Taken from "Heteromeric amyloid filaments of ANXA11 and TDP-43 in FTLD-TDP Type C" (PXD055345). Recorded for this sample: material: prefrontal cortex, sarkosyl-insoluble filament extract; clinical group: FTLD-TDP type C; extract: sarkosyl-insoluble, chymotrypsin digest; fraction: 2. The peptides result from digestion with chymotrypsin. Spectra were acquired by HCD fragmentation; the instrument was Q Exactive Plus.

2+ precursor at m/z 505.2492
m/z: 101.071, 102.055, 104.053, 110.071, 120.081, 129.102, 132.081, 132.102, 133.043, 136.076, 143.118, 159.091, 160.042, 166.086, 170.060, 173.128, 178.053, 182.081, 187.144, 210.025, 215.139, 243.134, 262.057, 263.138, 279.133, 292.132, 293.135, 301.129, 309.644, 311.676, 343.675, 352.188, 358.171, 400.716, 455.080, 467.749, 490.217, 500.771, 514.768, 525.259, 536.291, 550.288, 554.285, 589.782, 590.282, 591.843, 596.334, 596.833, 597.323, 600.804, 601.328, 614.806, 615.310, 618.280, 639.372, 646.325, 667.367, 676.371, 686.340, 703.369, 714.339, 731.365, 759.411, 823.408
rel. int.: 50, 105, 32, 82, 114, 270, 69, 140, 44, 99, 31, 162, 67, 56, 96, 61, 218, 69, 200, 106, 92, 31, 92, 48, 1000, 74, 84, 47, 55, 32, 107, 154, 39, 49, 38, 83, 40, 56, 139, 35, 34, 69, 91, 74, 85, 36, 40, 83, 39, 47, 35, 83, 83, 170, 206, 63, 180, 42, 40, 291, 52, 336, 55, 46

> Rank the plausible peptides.
1) WM[Oxidation]RQIPY (confidence 0.99)

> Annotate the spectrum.
279.133 [y2] | 731.365 [b5] | 703.369 [a5] | 667.367 [b5-CH4SO] | 618.280 [b4] | 159.091 [Imm-W] | 136.076 [Imm-Y] | 554.285 [b4-CH4SO] | 590.282 [a4] | 182.081 [y1] | 309.644 [b4++] | 759.411 [y6-CH4SO] | 714.339 [b5-NH3] | 101.071 [Imm-Q] | 301.129 [b4-NH3++] | 823.408 [y6] | 676.371 [y5] | 490.217 [b3] | 104.053 [Imm-M]